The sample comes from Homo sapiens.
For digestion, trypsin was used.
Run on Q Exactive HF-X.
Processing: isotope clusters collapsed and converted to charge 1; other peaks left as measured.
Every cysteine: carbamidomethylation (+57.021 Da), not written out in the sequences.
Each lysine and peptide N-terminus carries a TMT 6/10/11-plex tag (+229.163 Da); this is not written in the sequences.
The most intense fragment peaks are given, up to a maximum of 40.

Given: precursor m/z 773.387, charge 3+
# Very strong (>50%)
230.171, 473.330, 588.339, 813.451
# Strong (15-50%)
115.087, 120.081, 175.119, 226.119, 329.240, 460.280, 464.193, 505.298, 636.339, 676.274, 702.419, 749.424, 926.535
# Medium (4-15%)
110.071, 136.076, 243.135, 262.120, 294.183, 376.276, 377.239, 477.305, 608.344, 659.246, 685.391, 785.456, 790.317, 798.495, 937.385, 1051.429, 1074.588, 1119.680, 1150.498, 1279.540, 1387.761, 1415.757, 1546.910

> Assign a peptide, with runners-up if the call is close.
VMQPQILEVNFNPDCER
Conf.: 0.99

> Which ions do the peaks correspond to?
175.119: y1
464.193: y3
676.274: y5
790.317: y6
937.385: y7
1051.429: y8
1150.498: y9
1279.540: y10
329.240: b1
460.280: b2
588.339: b3
685.391: b4
813.451: b5
926.535: b6
659.246: y5-NH3
785.456: a5
226.119: QP internal
243.135: LE internal
262.120: NF internal
120.081: imm(F)
230.171: intact tag

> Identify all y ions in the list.
y1, y3, y5, y6, y7, y8, y9 and y10.

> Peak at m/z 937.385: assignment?
The ion observed at m/z 937.385 is y7. It represents the last 7 residues (FNPDCER), charge 1+.

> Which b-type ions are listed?
b1, b2, b3, b4, b5 and b6.

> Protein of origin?
Tubulin--tyrosine ligase-like protein 12 (TTLL12, Q14166), residues 598 to 614.